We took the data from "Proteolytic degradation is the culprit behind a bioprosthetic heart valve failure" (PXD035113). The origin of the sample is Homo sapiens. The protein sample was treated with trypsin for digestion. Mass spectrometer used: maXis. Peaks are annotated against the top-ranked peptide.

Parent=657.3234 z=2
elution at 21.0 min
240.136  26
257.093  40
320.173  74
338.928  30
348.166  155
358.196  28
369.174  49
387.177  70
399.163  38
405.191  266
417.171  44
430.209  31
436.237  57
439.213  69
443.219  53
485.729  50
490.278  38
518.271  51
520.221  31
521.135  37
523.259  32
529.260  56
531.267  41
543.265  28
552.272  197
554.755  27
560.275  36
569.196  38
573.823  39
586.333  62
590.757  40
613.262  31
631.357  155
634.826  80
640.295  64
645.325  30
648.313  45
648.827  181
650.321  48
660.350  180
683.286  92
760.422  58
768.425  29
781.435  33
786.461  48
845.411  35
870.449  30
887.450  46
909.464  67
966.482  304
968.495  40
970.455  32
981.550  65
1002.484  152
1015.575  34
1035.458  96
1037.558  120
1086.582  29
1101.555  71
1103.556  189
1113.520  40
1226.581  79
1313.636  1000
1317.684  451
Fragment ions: 520.22 y4+, 683.29 y5+ +Y, 966.48 y8+ +GIL, 1103.56 y9+ +H, 552.27 y9++, 348.17 b3+ +IN[-17.0265]H, 405.19 b4+ +G, 518.27 b5+ +I, 631.36 b6+ +L, 909.46 b8+ +YD, 543.27 y9-H2O++, 387.18 b4-H2O+, 320.17 a3+, 490.28 a5+, 648.31 precursor-H2O++, 1313.64 precursor+
Plausible peptides:
* IN[-17.0265]HGILYDEEK, more likely than not
Precursor neutral mass: 1312.632 Da